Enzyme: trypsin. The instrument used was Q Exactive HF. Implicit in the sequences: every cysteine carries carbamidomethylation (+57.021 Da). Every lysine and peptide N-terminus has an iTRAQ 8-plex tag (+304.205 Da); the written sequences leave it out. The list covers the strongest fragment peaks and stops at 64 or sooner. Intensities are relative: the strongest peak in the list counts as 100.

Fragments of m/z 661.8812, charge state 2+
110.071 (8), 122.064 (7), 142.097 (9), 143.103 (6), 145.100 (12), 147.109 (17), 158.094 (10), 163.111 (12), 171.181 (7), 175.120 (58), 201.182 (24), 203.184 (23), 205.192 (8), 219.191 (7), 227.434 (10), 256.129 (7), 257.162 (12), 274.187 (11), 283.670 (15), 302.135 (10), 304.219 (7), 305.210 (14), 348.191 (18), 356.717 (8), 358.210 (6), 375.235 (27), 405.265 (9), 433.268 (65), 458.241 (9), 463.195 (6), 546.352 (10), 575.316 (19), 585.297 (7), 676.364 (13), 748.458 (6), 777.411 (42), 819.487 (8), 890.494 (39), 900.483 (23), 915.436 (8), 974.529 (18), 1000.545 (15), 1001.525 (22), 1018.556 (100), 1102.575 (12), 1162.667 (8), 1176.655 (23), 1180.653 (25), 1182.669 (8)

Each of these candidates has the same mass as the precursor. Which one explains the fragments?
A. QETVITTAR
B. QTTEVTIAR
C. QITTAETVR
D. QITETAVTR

Candidate C.

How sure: very strong, 99%
Assignments: 158.094 y1-NH3; 175.120 y1; 257.162 y2-NH3; 274.187 y2; 302.135 int(TAE); 358.210 y3-NH3; 375.235 y3; 433.268 b1; 546.352 b2; 575.316 y5; 676.364 y6; 748.458 b4; 777.411 y7; 819.487 b5; 890.494 y8